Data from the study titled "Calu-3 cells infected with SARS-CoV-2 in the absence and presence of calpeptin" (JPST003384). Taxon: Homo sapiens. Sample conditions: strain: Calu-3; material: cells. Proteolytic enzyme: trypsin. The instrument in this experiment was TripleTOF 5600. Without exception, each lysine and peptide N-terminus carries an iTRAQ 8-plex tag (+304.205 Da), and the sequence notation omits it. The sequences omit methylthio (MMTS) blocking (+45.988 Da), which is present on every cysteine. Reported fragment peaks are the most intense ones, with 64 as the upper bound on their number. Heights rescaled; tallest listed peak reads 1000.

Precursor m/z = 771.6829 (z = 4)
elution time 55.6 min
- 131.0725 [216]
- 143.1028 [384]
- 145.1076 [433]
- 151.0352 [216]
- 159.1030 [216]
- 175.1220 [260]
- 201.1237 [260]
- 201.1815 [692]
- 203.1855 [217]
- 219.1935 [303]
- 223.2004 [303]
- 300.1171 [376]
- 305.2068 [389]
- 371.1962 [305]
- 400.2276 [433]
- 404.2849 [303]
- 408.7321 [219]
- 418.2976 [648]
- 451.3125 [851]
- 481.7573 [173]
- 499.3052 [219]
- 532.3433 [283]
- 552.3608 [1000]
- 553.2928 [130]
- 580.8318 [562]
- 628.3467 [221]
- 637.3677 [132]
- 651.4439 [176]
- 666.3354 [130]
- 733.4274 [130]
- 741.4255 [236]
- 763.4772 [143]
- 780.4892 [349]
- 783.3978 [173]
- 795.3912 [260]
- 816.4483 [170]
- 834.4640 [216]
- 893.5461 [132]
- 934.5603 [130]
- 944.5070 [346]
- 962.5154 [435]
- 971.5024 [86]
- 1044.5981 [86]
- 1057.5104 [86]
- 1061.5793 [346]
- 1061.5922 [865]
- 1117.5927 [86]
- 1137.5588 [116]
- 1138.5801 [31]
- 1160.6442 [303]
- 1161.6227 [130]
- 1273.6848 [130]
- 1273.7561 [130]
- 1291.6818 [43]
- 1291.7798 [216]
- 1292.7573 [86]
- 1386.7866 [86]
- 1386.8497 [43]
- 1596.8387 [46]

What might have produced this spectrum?
LNSNTQVVLLSATM(ox)PSDVLEVTK
Chance of being right: 99%

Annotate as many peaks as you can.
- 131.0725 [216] ?
- 143.1028 [384] ?
- 145.1076 [433] ?
- 151.0352 [216] ?
- 159.1030 [216] ?
- 175.1220 [260] ?
- 201.1237 [260] ?
- 201.1815 [692] ?
- 203.1855 [217] ?
- 219.1935 [303] ?
- 223.2004 [303] ?
- 300.1171 [376] PSD internal
- 305.2068 [389] ?
- 371.1962 [305] ?
- 400.2276 [433] ?
- 404.2849 [303] ?
- 408.7321 [219] ?
- 418.2976 [648] b1
- 451.3125 [851] y1
- 481.7573 [173] ?
- 499.3052 [219] ?
- 532.3433 [283] b2
- 552.3608 [1000] y2
- 553.2928 [130] ?
- 580.8318 [562] ?
- 628.3467 [221] ?
- 637.3677 [132] y9-H2O²⁺
- 651.4439 [176] y3
- 666.3354 [130] ?
- 733.4274 [130] b4
- 741.4255 [236] ?
- 763.4772 [143] ?
- 780.4892 [349] y4
- 783.3978 [173] ?
- 795.3912 [260] ?
- 816.4483 [170] b5-H2O
- 834.4640 [216] b5
- 893.5461 [132] y5
- 934.5603 [130] ?
- 944.5070 [346] b6-H2O
- 962.5154 [435] b6
- 971.5024 [86] ?
- 1044.5981 [86] ?
- 1057.5104 [86] ?
- 1061.5793 [346] ?
- 1061.5922 [865] b7
- 1117.5927 [86] ?
- 1137.5588 [116] ?
- 1138.5801 [31] ?
- 1160.6442 [303] b8
- 1161.6227 [130] ?
- 1273.6848 [130] ?
- 1273.7561 [130] b9
- 1291.6818 [43] ?
- 1291.7798 [216] ?
- 1292.7573 [86] ?
- 1386.7866 [86] ?
- 1386.8497 [43] b10
- 1596.8387 [46] ?

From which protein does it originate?
Eukaryotic initiation factor 4A-I (EIF4A1, P60842), residues 203 to 225.